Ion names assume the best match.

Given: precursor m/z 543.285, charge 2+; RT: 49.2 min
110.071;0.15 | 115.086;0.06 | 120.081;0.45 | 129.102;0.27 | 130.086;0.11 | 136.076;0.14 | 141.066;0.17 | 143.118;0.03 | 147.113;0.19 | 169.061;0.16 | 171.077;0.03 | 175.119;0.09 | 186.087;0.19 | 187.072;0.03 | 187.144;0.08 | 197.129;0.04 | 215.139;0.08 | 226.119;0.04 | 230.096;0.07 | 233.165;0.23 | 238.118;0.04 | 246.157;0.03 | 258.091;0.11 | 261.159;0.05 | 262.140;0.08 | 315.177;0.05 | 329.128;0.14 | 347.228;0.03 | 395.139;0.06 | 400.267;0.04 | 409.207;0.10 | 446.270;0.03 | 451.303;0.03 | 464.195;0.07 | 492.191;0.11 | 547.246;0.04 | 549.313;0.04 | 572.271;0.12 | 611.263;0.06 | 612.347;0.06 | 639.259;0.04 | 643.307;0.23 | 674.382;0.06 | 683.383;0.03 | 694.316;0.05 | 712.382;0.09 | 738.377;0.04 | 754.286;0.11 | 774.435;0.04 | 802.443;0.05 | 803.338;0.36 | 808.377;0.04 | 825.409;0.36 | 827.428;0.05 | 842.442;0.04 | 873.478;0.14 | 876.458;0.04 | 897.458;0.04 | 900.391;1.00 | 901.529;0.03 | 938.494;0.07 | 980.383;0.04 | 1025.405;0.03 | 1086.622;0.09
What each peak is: 147.113 y1; 347.228 y3; 738.377 y6; 825.409 y7; 938.494 y8; 261.159 b2; 129.102 y1-H2O; 130.086 y1-NH3; 808.377 y7-NH3; 233.165 a2; 120.081 imm. F; 136.076 imm. Y
Leading candidate: FLSNNYTVK, probability 99%
Calculated mass: 1084.5553 Da
Explained intensity: 28%
Precursor neutral mass: 1084.555 Da

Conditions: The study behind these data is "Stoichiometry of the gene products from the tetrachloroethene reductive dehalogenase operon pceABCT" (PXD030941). Digestion: trypsin. Acquisition was done on Orbitrap Exploris 480.